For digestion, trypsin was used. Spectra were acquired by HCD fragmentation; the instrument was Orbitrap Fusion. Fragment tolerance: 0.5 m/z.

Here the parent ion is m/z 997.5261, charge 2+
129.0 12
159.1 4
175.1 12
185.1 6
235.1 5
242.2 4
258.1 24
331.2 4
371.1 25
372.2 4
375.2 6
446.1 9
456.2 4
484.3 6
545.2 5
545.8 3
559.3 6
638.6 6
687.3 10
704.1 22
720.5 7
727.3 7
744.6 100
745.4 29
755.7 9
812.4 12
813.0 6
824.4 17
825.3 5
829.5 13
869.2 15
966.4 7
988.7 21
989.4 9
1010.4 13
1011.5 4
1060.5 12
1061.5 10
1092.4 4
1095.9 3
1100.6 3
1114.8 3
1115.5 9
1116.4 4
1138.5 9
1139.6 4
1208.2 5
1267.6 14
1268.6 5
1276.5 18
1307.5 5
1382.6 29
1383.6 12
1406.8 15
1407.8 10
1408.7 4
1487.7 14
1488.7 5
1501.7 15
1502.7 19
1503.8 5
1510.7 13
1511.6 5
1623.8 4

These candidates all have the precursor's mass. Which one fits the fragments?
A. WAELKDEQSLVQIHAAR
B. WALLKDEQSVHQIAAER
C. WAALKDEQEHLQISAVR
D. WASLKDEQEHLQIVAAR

Best fit: B

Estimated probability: 0.99
Labelled peaks: 175.1 = y1, 258.1 = b2, 371.1 = b3, 372.2 = b3 isotope, 375.2 = y3, 446.1 = y4, 456.2 = a4, 484.3 = b4, 559.3 = y5, 687.3 = y6, 727.3 = b6, 755.7 = y13^2, 812.4 = y14^2, 824.4 = y7, 825.3 = y7 isotope, 869.2 = y15^2, 966.4 = b8-H2O, 988.7 = precursor-H2O^2, 1010.4 = y9, 1011.5 = y9 isotope, 1138.5 = y10, 1139.6 = y10 isotope, 1267.6 = y11, 1268.6 = y11 isotope, 1307.5 = b11, 1382.6 = y12, 1383.6 = y12 isotope, 1510.7 = y13, 1511.6 = y13 isotope, 1623.8 = y14